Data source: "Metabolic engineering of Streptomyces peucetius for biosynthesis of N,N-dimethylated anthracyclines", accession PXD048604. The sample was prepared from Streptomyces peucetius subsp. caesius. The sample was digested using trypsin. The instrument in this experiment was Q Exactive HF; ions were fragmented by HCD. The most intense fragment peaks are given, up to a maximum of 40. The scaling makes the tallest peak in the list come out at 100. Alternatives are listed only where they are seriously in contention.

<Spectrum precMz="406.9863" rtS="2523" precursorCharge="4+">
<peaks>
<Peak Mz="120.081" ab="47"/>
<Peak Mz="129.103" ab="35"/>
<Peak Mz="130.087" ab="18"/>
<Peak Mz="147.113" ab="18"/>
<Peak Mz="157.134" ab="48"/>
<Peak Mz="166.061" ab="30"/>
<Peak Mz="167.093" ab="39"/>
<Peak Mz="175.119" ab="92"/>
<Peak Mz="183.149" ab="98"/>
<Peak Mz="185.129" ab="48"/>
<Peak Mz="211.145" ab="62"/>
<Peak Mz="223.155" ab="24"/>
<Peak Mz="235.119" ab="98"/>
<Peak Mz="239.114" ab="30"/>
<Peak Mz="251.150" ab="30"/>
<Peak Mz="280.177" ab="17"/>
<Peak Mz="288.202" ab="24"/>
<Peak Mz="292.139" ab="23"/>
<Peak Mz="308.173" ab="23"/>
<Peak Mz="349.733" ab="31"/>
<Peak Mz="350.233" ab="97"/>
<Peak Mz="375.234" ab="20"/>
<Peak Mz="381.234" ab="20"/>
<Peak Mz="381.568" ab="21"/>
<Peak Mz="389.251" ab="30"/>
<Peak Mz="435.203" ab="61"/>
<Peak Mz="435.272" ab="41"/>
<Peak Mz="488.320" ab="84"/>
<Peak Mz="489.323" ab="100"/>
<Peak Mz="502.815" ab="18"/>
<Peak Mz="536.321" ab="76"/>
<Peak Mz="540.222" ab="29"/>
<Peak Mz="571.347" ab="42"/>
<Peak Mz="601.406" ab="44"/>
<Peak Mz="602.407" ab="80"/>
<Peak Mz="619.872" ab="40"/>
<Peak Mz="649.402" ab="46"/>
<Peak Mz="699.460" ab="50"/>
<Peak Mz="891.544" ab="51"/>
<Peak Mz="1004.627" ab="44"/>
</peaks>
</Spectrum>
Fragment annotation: 175.119 is y1 +R, 288.202 is y2 +I, 435.272 is y3 +F, 536.321 is y4 +T, 649.402 is y5 +L, 891.544 is y7 +GK(cam), 1004.627 is y8 +L, 502.815 is y8^2+, 571.347 is y9^2+ +H, 381.234 is y9^3+, 619.872 is y10^2+ +P, 185.129 is b2 +IA, 157.134 is a2, 308.173 is int(HLG), 120.081 is immonium F, 381.568 is y9^3+ isotope
Putative peptide: IASDPHLGK(cam)LTFIR, 70%